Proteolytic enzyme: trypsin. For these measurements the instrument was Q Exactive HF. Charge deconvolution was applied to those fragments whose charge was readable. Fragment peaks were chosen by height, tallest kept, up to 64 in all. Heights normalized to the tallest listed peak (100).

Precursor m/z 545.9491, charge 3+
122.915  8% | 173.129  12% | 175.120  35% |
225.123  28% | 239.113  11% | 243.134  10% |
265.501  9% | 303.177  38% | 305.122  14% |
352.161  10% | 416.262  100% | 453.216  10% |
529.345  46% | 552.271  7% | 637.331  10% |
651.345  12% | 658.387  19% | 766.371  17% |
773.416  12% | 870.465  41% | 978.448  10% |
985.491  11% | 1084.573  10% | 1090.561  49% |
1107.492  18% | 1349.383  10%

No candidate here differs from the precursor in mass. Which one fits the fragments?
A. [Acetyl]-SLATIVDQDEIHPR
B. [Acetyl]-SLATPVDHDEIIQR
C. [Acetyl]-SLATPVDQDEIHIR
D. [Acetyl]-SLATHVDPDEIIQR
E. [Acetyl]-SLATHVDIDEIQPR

D; [Acetyl]-SLATHVDPDEIIQR. Matched b and y ions by option: 6 for A, 9 for B, 2 for C, 15 for D and 8 for E.

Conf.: 0.99
Fragment ions:
416.262	y3
529.345	y4
870.465	y7
303.177	y2
175.120	y1
225.123	b2-H2O
658.387	y5
1107.492	b10
766.371	b7
773.416	y6
651.345	b6
985.491	y8
239.113	int(TH)
352.161	int(HVD)
1084.573	y9
243.134	b2
978.448	b9
552.271	b5